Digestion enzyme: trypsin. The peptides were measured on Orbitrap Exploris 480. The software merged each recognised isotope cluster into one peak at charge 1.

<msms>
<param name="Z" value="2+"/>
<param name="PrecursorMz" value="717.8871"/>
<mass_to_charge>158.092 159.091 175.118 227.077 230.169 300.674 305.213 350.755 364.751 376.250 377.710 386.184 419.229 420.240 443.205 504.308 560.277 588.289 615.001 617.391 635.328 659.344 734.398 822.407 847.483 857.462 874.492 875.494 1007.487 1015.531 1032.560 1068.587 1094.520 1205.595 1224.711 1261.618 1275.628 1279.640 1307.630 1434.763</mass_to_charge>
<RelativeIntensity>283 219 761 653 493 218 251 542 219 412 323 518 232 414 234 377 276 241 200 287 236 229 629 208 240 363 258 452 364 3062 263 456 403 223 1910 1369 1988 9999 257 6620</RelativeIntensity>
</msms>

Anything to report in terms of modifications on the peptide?
Yes, it bears a TMTpro tag on the N-terminus.

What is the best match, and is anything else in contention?
[TMTpro]-DGTGVIAGGPMR
Reliability: 99%
Close rivals: none

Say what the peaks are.
1434.763: parent, 1015.531: y11, 175.118: y1, 734.398: b5, 386.184: y3-NH3, 420.240: b1, 857.462: y9, 158.092: y1-NH3, 1032.560: b9, 305.213: tag ion, 588.289: y6, 847.483: b6, 635.328: b4, 443.205: y4-NH3

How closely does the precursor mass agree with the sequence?
The expected m/z is 717.8883, making the error -1.7 ppm.

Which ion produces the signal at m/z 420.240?
m/z 420.240 is labelled b1, which refers to the first residue (D), charge 1+.